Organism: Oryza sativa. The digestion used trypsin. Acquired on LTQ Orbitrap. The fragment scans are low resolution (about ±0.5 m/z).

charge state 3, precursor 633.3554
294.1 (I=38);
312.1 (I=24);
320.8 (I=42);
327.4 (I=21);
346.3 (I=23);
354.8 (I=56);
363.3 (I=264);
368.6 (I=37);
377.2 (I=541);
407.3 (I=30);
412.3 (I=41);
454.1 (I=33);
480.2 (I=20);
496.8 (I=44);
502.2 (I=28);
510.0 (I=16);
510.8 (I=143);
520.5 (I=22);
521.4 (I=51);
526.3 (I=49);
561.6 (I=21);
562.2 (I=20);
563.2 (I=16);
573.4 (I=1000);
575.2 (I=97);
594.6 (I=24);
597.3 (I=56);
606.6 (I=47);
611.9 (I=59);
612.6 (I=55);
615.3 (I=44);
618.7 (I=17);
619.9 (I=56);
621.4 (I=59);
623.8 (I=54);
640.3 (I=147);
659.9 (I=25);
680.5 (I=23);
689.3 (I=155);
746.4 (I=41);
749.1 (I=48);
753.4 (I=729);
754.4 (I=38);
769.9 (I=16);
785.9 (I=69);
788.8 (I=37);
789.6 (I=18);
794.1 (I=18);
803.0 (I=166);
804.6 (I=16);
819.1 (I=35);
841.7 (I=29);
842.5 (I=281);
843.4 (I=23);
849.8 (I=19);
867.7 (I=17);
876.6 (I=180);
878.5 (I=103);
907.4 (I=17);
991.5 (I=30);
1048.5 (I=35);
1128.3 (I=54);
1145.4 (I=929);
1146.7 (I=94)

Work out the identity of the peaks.
294.1 → y2+
377.2 → b7++
407.3 → y3+
412.3 → b4+
510.8 → b10++
521.4 → y4+
526.3 → b5+
573.4 → y10++
575.2 → b11++
640.3 → b6+
689.3 → b13++
746.4 → b14++
753.4 → b7+
754.4 → b7+ isotope
803.0 → b15++
876.6 → b16++
878.5 → y7+
907.4 → b9+
991.5 → y8+
1048.5 → y9+
1145.4 → y10+

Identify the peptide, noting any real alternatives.
RVGVNNIPGIEEVNIFK (confidence 99%)